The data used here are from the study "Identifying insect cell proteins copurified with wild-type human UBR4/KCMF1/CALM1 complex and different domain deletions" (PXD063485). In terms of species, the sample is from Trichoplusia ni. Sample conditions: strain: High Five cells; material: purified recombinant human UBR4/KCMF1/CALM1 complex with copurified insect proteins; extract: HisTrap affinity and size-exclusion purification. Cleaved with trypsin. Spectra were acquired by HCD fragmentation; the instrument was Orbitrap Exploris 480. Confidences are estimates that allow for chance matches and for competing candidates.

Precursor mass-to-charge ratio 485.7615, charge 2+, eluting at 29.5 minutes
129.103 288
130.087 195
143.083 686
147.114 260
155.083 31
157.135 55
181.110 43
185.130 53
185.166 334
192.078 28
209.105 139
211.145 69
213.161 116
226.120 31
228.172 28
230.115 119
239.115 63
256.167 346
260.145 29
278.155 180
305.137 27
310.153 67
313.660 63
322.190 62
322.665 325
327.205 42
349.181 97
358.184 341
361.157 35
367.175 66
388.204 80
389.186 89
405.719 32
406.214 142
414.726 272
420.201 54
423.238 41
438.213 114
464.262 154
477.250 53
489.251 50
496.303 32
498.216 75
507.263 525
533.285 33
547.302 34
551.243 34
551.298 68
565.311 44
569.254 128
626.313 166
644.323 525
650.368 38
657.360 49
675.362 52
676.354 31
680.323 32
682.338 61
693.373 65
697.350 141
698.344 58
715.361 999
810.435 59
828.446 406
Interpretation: (+43.01)-VIAHTQMK (high, 90%)
Modifications: carbamylation on the N-terminus
Elemental formula: C41H71N13O12S
Theoretical neutral mass: 969.5066 Da
Mass error: +1.9 ppm
Share of listed intensity explained: 86%
Bonds covered: 7 of 7
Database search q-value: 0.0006
Source protein: 60S ribosomal protein L3 (LOC113506956, A0A7E5WYP5)
Location: 162-169
Organism: Trichoplusia ni
Peaks accounted for: 715.36 (y6); 143.08 (b1); 507.26 (y4); 644.32 (y5); 828.45 (y7); 256.17 (b2); 358.18 (y6(2+)); 322.67 (y5(2+)); 129.10 (y1-H2O); 414.73 (y7(2+)); 147.11 (y1); 130.09 (y1-NH3); 278.16 (y2); 626.31 (y5-H2O); 464.26 (b4); 406.21 (y3); 697.35 (y6-H2O); 209.11 (int(AH)); 230.12 (int(TQ)); 438.21 (int(AHTQ)); 349.18 (y6-H2O(2+)); 389.19 (y3-NH3); 388.20 (y3-H2O); 498.22 (int(HTQM)); 310.15 (int(AHT)); 367.18 (int(HTQ)); 693.37 (b6); 313.66 (y5-H2O(2+)); 239.12 (int(HT)); 322.19 (int(IAH)); 810.44 (y7-H2O); 157.14 (int(IA-CO)); 185.13 (int(IA)); 477.25 (p-NH3(2+)); 675.36 (b6-H2O); 489.25 (y4-H2O); 565.31 (b5); 181.11 (int(AH-CO)); 327.21 (b3); 423.24 (int(IAHT)); 361.16 (int(TQM)); 547.30 (b5-H2O); 405.72 (y7-H2O(2+)); 260.15 (y2-H2O); 228.17 (a2)